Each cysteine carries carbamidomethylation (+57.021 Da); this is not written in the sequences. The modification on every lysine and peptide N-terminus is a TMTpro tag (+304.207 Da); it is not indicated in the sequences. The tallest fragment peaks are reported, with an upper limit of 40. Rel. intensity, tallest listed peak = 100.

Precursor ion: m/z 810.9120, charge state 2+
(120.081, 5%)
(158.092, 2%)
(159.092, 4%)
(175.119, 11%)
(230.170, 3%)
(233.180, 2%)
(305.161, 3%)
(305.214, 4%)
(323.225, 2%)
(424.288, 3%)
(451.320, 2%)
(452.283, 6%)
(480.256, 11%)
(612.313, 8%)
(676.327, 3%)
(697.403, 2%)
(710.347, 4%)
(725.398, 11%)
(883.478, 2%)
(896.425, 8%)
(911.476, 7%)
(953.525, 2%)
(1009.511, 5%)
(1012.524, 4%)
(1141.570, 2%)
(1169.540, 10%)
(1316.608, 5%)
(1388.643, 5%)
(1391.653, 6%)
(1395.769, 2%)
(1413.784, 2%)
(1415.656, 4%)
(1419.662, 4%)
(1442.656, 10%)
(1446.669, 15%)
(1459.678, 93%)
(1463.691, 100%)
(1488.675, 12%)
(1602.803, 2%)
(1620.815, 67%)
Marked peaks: {"120.08": "imm F", "158.09": "y1-NH3", "159.09": "imm W", "175.12": "y1", "305.16": "y2-NH3", "305.21": "tag ion", "424.29": "a1", "452.28": "b1", "480.26": "y4", "612.31": "b2", "697.40": "a3", "710.35": "y6", "725.40": "b3", "883.48": "a4", "896.43": "y7", "911.48": "b4", "1009.51": "y8", "1012.52": "b5", "1141.57": "b6", "1169.54": "y9", "1620.82": "parent"}
Peptide matches:
* FCIWTESAFR: very high, 99%
Mods: only the fixed ones
Calculated mass: 1619.8091 Da
Error: +0.2 ppm
Share of listed intensity explained: 40%
Bond coverage: 7 of 9
Precursor neutral mass: 1619.809 Da

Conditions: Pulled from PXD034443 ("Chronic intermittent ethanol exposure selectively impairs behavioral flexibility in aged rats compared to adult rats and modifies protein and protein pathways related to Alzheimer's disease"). Organism(s): Rattus norvegicus. Conditions of this sample: material: hippocampus; time: aged (70 weeks old at start); tmt mix: ethanol gavage and water gavage rats; fraction: 16. The peptides result from digestion with trypsin. Which instrument? Q Exactive HF.